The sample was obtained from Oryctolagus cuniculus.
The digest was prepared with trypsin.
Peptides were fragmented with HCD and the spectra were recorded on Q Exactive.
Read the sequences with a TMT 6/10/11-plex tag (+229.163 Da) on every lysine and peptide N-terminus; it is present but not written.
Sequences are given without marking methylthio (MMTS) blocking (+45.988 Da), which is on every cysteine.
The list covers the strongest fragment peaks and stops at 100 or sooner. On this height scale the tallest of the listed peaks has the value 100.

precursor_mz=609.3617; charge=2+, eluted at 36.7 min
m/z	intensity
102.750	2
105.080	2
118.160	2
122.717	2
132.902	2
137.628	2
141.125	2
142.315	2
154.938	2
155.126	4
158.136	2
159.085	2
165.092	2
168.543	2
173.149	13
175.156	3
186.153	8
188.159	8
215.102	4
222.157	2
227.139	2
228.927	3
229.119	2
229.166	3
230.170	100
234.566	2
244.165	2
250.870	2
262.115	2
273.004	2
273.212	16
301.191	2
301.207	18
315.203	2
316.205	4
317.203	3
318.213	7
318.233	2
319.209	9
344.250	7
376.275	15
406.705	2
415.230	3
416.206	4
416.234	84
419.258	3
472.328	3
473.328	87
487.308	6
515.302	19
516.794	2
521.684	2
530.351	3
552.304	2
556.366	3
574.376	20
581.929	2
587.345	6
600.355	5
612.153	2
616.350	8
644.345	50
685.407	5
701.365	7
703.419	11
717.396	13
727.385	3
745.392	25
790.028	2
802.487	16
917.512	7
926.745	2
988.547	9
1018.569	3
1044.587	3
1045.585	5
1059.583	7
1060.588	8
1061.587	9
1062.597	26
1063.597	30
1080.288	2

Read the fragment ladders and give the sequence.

The precursor at m/z 609.3617 with charge 2+ has a neutral mass of 1216.709 Da.

The y series is read from the C-terminus and starts from water plus a proton (19.018):
y1 376.275: +357.257 = K(+229.16)
y2 473.328: +97.053 = P
y3 574.376: +101.048 = T
y4 703.419: +129.043 = E
y5 802.487: +99.068 = V
y6 917.512: +115.025 = D
From the end of the y ladder to the whole peptide (MH+): 300.20 = A with the terminal +229.16

b series, read from the N-terminus, beginning at a proton (1.007):
b1 301.207: +300.200 = A with the terminal +229.16
b2 416.234: +115.027 = D
b3 515.302: +99.068 = V
b4 644.345: +129.043 = E
b5 745.392: +101.047 = T
Remainder from the last b ion to MH+ minus water: 454.31 = maybe K(+229.16) + P; order not shown

ADVETPK, calculated mass 1216.707 Da, is the peptide that was matched.

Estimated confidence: almost certain
Peak identities: internal DV 215.102; internal VE 229.119; cleaved tag 230.170; a1 273.212; b1 301.207; y1 376.275; b2 416.234; y2 473.328; a3 487.308; b3 515.302; y3-H2O 556.366; y3 574.376; p-H2O^2 600.355; a4 616.350; b4 644.345; y4-H2O 685.407; y4 703.419; a5 717.396; b5-H2O 727.385; b5 745.392; y5 802.487; y6 917.512